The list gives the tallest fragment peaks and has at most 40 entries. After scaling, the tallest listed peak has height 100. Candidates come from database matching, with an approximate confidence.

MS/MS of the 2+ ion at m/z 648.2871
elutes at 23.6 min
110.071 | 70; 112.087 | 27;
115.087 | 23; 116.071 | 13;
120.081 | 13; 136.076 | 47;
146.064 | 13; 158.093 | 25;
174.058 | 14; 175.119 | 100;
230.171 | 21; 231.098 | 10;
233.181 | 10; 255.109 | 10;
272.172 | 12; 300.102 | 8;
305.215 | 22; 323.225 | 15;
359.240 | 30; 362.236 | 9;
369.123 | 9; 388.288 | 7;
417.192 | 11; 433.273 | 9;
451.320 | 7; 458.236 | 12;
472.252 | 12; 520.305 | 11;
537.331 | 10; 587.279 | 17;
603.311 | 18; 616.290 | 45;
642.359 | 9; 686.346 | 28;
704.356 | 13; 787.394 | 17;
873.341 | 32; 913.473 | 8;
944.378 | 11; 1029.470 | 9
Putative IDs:
1) [+42.0106]-MDRM[+15.9949]TEDALR, 0.80
2) [+42.0106]-M[+15.9949]DRMTEDALR, 0.15
The site of the modification is ambiguous.
Source protein: Transcriptional repressor p66-beta (GATAD2B, Q8WXI9) | Protein's organism: Homo sapiens
Assignments, assuming the first: y(1) = 175.12, y(3) = 359.24, y(5) = 603.31, y(6) = 704.36, b(1) = 174.06, y(1)-17 = 158.09, y(6)-18 = 686.35, y(7)-64 = 787.39, b(7)-64 = 873.34, b(8)-64 = 944.38, a(1) = 146.06, a(3) = 417.19, precursor-64(2+) = 616.29, imm. R-17 = 112.09

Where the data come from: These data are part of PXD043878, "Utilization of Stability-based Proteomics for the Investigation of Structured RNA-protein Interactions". Species sampled: Homo sapiens. Sample details: strain: LNCaP; material: nuclear lysate. The proteins underwent trypsin digestion. The spectra come from Orbitrap Exploris 480, and fragmentation was by HCD.